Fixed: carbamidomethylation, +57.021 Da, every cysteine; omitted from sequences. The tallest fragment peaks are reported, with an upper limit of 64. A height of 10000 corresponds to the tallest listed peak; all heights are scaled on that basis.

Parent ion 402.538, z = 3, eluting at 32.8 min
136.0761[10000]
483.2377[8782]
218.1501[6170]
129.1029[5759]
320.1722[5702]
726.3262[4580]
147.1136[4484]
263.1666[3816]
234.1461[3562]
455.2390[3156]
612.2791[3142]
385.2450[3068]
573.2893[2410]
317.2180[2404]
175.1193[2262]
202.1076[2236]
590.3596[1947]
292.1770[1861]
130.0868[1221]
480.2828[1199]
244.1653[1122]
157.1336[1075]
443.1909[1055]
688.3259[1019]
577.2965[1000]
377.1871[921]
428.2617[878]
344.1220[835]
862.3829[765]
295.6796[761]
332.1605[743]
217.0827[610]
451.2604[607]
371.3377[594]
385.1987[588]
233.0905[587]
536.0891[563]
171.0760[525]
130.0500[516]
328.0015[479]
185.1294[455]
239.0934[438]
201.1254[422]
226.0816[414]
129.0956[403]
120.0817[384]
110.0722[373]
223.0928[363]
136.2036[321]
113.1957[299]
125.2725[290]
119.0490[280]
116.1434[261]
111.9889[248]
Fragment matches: 147.1136 = y1 +K; 218.1501 = y2 +A; 317.2180 = y3 +V; 480.2828 = y4 +Y; 320.1722 = b2 +RY; 483.2377 = b3 +Y; 612.2791 = b4 +E; 726.3262 = b5 +N; 129.1029 = y1-H2O; 130.0868 = y1-NH3; 201.1254 = y2-NH3; 577.2965 = y5-NH3; 292.1770 = a2; 455.2390 = a3; 136.0761 = imm(Y)
Peptide matches:
#1 RYYENYVAK (firm)
Mods: none
Elemental formula: C56H80N14O16
Backbone bonds with an ion: 7 of 8
Protein match: E3 ubiquitin-protein ligase NRDP1 (RNF41, Q9H4P4)
Location: 270-278
Neutral mass: 1204.592 Da

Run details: The sample is from Homo sapiens. For digestion, trypsin was used. Fragmentation was done with HCD.